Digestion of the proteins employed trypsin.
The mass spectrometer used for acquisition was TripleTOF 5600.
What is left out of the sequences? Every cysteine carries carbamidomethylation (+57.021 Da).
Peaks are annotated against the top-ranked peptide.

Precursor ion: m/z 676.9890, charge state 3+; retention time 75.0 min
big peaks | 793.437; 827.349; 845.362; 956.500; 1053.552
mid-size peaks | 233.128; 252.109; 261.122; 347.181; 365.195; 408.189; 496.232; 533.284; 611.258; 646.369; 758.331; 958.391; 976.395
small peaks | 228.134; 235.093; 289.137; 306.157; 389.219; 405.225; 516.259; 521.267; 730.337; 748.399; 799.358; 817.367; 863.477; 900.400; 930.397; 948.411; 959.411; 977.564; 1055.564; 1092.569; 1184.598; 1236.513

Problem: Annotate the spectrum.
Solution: 306.157 [y2]; 405.225 [y3]; 533.284 [y4]; 646.369 [y5]; 793.437 [y6]; 956.500 [y7]; 1053.552 [y8]; 1184.598 [y9]; 252.109 [b2]; 365.195 [b3]; 496.232 [b4]; 611.258 [b5]; 758.331 [b6]; 845.362 [b7]; 976.395 [b8]; 1236.513 [b10]; 516.259 [y4-NH3]; 347.181 [b3-H2O]; 827.349 [b7-H2O]; 958.391 [b8-H2O]; 730.337 [a6]; 817.367 [a7]; 948.411 [a8]; 228.134 [int NI]; 233.128 [int PY-CO]; 261.122 [int PY]; 389.219 [int FIQ]; 408.189 [int PYF]; 748.399 [int PYFIQV]

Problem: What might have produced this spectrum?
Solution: HNIMDFSMPYFIQVMR
Probability correct: 99%
Alternative assignments: none found